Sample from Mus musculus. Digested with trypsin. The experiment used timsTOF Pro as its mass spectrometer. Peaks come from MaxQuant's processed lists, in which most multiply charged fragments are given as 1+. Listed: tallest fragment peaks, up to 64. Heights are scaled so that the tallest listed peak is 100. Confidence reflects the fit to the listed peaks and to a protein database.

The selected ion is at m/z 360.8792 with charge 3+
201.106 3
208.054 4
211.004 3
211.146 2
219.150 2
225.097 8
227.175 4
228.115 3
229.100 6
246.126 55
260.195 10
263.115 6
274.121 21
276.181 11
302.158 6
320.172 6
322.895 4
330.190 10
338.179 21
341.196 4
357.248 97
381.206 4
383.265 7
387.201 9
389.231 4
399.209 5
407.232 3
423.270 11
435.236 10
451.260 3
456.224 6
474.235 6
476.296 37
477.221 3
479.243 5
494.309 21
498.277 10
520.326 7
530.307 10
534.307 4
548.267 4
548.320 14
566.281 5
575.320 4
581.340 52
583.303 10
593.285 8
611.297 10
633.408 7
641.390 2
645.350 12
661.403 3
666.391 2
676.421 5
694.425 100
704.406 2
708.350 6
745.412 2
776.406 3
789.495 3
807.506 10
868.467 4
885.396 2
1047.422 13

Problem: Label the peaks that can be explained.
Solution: y2 = 260.195 | y3 = 357.248 | y4 = 494.309 | y5 = 581.340 | y6 = 694.425 | y7 = 807.506 | b2 = 274.121 | b3 = 387.201 | y4-18 = 476.296 | y6-18 = 676.421 | y7-18 = 789.495 | a2 = 246.126 | internal-SH = 225.097 | internal-IL = 227.175 | internal-LSH-18 = 320.172 | internal-LSH = 338.179 | internal-LSHP = 435.236 | internal-C(cam)ILS = 474.235

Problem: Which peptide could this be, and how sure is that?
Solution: IC(cam)ILSHPIK (firm)

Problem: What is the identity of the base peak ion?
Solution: m/z 694.425 is identified as y6, representing the last 6 residues (LSHPIK), charge 1+.